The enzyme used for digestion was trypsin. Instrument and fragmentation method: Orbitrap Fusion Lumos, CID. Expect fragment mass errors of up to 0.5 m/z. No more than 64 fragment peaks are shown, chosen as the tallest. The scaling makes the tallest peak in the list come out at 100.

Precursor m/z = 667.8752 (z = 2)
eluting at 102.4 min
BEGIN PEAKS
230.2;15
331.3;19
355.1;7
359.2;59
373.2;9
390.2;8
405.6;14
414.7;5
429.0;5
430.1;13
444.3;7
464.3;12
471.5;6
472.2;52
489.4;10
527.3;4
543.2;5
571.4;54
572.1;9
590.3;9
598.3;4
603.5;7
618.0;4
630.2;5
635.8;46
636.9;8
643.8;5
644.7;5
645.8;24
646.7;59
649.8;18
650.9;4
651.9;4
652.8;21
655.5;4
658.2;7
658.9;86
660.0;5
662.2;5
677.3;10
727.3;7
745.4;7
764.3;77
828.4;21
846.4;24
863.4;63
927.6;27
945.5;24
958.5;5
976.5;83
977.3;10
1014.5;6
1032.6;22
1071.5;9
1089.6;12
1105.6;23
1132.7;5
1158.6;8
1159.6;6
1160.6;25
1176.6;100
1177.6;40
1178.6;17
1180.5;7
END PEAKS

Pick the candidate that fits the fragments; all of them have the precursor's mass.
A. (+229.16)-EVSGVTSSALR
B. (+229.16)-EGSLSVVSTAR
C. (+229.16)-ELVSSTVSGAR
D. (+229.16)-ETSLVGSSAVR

C ((+229.16)-ELVSSTVSGAR). Matched fragment ions of the b and y series: 3 for A, 4 for B, 17 for C and 4 for D.

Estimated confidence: firm
Peak assignments:
* 331.3 = a1+
* 359.2 = b1+
* 373.2 = y4-NH3+
* 390.2 = y4+
* 444.3 = a2+
* 472.2 = b2+
* 489.4 = y5+
* 571.4 = b3+
* 590.3 = y6+
* 658.9 = parent-H2O++
* 677.3 = y7+
* 745.4 = b5+
* 764.3 = y8+
* 828.4 = b6-H2O+
* 846.4 = b6+
* 863.4 = y9+
* 927.6 = b7-H2O+
* 945.5 = b7+
* 958.5 = y10-H2O+
* 976.5 = y10+
* 977.3 = y10+ iso1
* 1014.5 = b8-H2O+
* 1032.6 = b8+
* 1071.5 = b9-H2O+
* 1089.6 = b9+
* 1160.6 = b10+